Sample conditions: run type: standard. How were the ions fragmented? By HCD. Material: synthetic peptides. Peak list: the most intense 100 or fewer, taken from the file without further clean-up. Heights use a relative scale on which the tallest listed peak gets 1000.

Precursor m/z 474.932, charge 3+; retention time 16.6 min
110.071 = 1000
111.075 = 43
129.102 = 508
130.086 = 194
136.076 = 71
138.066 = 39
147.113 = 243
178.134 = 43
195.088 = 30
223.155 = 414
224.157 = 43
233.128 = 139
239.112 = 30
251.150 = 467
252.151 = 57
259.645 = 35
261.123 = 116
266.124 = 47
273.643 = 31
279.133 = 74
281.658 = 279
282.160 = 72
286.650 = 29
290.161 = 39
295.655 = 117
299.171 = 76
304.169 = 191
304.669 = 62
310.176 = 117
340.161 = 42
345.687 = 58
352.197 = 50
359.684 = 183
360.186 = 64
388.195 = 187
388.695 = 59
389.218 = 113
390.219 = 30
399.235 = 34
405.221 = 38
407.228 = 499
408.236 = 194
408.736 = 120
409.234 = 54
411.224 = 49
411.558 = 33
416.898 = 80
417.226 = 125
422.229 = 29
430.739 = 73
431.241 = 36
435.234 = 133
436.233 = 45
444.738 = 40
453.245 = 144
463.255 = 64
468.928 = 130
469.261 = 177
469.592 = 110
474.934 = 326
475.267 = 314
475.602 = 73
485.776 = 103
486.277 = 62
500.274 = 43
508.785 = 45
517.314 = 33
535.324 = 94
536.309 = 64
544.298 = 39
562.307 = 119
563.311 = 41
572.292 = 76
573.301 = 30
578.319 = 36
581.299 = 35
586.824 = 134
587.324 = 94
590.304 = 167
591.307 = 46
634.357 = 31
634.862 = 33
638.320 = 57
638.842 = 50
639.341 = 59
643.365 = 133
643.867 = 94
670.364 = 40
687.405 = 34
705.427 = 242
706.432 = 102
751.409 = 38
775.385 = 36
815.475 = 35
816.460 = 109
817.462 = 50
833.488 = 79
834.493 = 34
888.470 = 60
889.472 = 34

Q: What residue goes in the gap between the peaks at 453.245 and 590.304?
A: The distance between the peaks is 137.059, which fits the residue mass of histidine (H), 137.059.

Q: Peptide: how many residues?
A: Length: 12 residues.

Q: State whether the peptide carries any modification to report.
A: The answer is no.

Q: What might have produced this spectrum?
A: HLTTHQGIKPYK (secure)

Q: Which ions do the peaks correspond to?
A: {"110.071": "Imm-H", "111.075": "Imm-H M+1", "129.102": "y1-H2O", "130.086": "y1-NH3", "136.076": "Imm-Y", "147.113": "y1", "223.155": "a2", "224.157": "a2 M+1", "233.128": "internal PY-CO", "239.112": "internal TH", "251.150": "b2", "252.151": "b2 M+1", "261.123": "internal PY", "266.124": "internal HQ", "286.650": "b5-H2O++", "295.655": "b5++", "299.171": "internal QGI", "310.176": "y2", "340.161": "internal TTH", "352.197": "b3", "359.684": "b6++", "360.186": "b6++ M+1", "388.195": "b7++", "388.695": "b7++ M+1", "389.218": "y3-H2O", "390.219": "y3-H2O M+1", "407.228": "y3", "408.236": "y3 M+1", "435.234": "b4-H2O", "436.233": "internal HQGI", "444.738": "b8++", "453.245": "b4", "468.928": "precursor-H2O+++", "469.261": "precursor-NH3+++", "469.592": "precursor-NH3+++ M+1", "474.934": "precursor+++", "475.267": "precursor+++ M+1", "475.602": "precursor+++ M+2", "485.776": "y8++", "486.277": "y8++ M+1", "500.274": "b9-NH3++", "508.785": "b9++", "517.314": "y4-H2O", "535.324": "y4", "562.307": "a5", "563.311": "a5 M+1", "572.292": "b5-H2O", "573.301": "b5-H2O M+1", "586.824": "y10++", "587.324": "y10++ M+1", "590.304": "b5", "591.307": "b5 M+1", "634.357": "y11-H2O++", "634.862": "y11-H2O++ M+1", "638.842": "b11++", "639.341": "b11++ M+1", "643.365": "y11++", "643.867": "y11++ M+1", "705.427": "y6", "706.432": "y6 M+1", "775.385": "b7", "816.460": "y7-NH3", "817.462": "y7-NH3 M+1", "833.488": "y7", "834.493": "y7 M+1", "888.470": "b8", "889.472": "b8 M+1"}